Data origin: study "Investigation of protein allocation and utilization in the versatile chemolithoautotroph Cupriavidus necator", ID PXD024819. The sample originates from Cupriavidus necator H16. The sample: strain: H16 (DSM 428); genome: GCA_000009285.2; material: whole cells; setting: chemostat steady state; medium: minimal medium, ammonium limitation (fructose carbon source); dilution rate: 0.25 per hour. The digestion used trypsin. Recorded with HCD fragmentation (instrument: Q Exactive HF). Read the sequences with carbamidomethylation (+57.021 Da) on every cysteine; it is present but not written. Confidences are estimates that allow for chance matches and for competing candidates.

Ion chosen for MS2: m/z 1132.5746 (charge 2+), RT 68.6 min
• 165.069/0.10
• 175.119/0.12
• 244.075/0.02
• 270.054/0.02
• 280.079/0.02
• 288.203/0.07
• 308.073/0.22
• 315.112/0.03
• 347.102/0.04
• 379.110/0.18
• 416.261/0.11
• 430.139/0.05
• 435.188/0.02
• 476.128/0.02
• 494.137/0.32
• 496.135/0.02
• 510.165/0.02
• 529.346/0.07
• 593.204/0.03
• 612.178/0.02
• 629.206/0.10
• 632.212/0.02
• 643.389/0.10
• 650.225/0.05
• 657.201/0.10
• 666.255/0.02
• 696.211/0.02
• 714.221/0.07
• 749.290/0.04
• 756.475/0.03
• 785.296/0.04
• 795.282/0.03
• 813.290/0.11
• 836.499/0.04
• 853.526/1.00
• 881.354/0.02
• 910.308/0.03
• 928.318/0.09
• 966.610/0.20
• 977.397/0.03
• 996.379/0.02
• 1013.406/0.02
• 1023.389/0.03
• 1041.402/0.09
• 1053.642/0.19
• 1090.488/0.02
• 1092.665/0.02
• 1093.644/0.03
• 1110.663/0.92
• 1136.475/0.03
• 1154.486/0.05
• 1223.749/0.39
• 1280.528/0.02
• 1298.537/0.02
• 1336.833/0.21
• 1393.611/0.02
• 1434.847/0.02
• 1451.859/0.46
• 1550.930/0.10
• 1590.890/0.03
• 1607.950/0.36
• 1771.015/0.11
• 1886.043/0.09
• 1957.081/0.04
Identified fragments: 175.119: y1; 244.075: b2-CH4SO; 280.079: a2; 288.203: y2; 308.073: b2; 315.112: b3-CH4SO; 347.102: CAD internal; 379.110: b3; 416.261: y3; 430.139: b4-CH4SO; 435.188: DYGV internal; 476.128: b4-H2O; 494.137: b4; 510.165: CADY internal; 529.346: y4; 593.204: b5-CH4SO; 629.206: a5; 643.389: y5; 650.225: b6-CH4SO; 657.201: b5; 696.211: b6-H2O; 714.221: b6; 749.290: b7-CH4SO; 756.475: y6; 785.296: a7; 795.282: b7-H2O; 813.290: b7; 836.499: y7-NH3; 853.526: y7; 910.308: b8-H2O; 928.318: b8; 966.610: y8; 977.397: b9-CH4SO; 1013.406: a9; 1023.389: b9-H2O; 1041.402: b9; 1053.642: y9; 1090.488: b10-CH4SO; 1093.644: y10-NH3; 1110.663: y10; 1136.475: b10-H2O; 1154.486: b10; 1223.749: y11; 1280.528: b12-H2O; 1298.537: b12; 1336.833: y12; 1393.611: b13-H2O; 1451.859: y13; 1550.930: y14; 1607.950: y15; 1771.015: y16; 1886.043: y17; 1957.081: y18
Ranking:
- M(+15.99)CADYGVDLLGSLPLNLQIR (prob. 99%)
Mods: oxidation on M1
Elemental formula: C98H162N26O31S2
Cleavages seen: 18 of 19
Precursor neutral mass: 2263.135 Da
Order taken from the database: M1-C2